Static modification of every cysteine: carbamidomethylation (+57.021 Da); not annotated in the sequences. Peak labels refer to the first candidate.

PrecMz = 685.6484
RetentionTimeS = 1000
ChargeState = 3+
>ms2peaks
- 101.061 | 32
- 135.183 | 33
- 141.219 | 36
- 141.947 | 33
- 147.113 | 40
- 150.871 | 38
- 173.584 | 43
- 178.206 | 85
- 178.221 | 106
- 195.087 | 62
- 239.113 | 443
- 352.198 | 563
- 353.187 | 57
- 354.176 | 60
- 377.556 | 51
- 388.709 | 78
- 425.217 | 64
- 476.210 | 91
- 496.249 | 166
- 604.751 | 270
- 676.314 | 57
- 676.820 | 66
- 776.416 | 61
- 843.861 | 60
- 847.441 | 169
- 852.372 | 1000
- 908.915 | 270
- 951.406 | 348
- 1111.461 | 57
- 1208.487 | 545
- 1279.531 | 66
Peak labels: y8 951.406 | y8^2 476.210 | y10 +PC 1208.487 | y10^2 604.751 | y11 +A 1279.531 | y16^2 852.372 | y17^2 +L 908.915 | b2 +TH 239.113 | b3 +L 352.198 | b7^2 353.187 | b8^2 +A 388.709 | b9 +A 847.441 | y16-NH3^2 843.861 | int(PGAQ) 354.176 | int(PGAQA) 425.217 | int(PGAQAA) 496.249
Sequence: THLPGAQAAPCPSCGKSCR - highly likely, 90%
Monoisotopic mass: 2053.9244 Da
Intensity explained: 84%
Bond coverage: 6 of 18

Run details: Recorded for this sample: run type: standard; material: synthetic tryptic peptide pool. Acquisition: HCD on Orbitrap Fusion ETD. The sample consists of synthetic peptides.